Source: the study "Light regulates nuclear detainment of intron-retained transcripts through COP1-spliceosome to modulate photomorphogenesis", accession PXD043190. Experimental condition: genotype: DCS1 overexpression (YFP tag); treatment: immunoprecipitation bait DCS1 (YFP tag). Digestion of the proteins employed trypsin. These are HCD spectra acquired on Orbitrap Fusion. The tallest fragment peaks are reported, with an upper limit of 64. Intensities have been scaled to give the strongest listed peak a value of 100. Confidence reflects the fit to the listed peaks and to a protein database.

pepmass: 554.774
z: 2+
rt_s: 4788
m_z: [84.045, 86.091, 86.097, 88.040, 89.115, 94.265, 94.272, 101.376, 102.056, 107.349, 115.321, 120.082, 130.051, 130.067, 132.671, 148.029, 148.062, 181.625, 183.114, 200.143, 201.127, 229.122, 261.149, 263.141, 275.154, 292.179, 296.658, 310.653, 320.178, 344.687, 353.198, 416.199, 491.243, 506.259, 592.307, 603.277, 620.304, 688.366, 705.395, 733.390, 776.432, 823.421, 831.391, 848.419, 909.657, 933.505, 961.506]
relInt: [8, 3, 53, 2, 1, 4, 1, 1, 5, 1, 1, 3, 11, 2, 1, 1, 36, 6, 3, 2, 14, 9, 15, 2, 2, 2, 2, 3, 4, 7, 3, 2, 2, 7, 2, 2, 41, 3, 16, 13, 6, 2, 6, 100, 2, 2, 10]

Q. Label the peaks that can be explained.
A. 148.06 -> y(1) +E, 261.15 -> y(2) +L, 320.18 -> b(2) +RY, 506.26 -> b(3) +W, 620.30 -> b(4) +N, 310.65 -> b(4)²⁺, 733.39 -> b(5) +I, 848.42 -> b(6) +D, 961.51 -> b(7) +L, 130.05 -> y(1)-H2O, 603.28 -> b(4)-NH3, 831.39 -> b(6)-NH3, 416.20 -> b(6)-NH3²⁺, 292.18 -> a(2), 592.31 -> a(4), 705.40 -> a(5), 933.51 -> a(7), 201.13 -> internal-ID-CO, 229.12 -> internal-ID, 84.05 -> imm. E-H2O, 86.10 -> imm. L/I, 88.04 -> imm. D, 102.06 -> imm. E

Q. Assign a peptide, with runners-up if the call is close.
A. RYWNIDLE [firm]

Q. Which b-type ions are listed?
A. b2, b3, b4, b5, b6 and b7.

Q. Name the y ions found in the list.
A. y1 and y2.

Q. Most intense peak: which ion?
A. m/z 848.419 represents b(6), namely the first 6 residues (RYWNID), charge 1+.